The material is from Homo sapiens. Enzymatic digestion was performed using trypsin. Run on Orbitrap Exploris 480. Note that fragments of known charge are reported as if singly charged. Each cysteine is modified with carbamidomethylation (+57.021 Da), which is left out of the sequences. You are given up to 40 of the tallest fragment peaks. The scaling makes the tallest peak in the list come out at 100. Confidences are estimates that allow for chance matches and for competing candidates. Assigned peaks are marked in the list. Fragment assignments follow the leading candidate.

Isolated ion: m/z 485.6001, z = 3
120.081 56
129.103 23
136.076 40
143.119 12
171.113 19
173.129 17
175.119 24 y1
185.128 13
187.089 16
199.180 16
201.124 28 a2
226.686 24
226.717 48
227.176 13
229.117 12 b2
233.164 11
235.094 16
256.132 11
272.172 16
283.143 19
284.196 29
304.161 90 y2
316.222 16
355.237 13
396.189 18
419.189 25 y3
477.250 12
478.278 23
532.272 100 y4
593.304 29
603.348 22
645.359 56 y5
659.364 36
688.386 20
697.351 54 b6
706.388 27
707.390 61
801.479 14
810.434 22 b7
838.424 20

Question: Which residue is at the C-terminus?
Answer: That is arginine (R).

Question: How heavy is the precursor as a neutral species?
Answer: 1453.778 Da, obtained as 3 × (m/z − 1.00728).

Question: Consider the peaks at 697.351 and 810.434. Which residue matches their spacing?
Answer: Gap: 113.083 | Match: leucine or isoleucine (L/I) | Residue mass: 113.084

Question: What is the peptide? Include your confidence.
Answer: DIKPENLLLDER
Conf.: 99%

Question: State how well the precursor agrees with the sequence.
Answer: The m/z calculates to 485.5998, so the error is +0.6 ppm.

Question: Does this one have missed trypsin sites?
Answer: No.

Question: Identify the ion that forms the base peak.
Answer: The ion at m/z 532.272 is y4, corresponding to the last 4 residues (LDER), charge 1+.